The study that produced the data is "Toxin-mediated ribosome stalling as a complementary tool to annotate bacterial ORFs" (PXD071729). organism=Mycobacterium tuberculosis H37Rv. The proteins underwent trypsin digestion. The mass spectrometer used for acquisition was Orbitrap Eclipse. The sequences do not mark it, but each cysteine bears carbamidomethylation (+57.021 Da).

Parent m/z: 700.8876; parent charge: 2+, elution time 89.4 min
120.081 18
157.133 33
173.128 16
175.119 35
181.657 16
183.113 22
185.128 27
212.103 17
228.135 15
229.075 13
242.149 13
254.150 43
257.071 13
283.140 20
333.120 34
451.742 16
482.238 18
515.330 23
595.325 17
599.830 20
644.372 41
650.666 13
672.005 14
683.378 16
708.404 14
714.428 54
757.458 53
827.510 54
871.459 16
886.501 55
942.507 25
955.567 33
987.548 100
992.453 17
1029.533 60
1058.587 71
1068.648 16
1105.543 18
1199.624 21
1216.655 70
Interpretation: LAGTATEIEQVLR
Certainty: 99%
Other contenders: none in contention
Chemical formula: C60H105N17O21; Mass error: -4.6 ppm; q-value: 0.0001; Protein's organism: Mycobacterium tuberculosis; Precursor neutral mass: 1399.761 Da
Assigned peaks: a_2 (157.133) | y_1 (175.119) | b_2 (185.128) | internal-QV (228.135) | b_3 (242.149) | y_4 (515.330) | y_11-H2O++ (599.830) | y_5 (644.372) | y_6 (757.458) | y_7 (886.501) | y_8 (987.548) | y_9 (1058.587) | y_11-NH3 (1199.624) | y_11 (1216.655)
Likely interfering peptide: VTAVSAYLISYGR/2 at m/z 700.38, with y_4 (482.238) | y_6 (708.404) | y_8 (942.507) | y_9 (1029.533)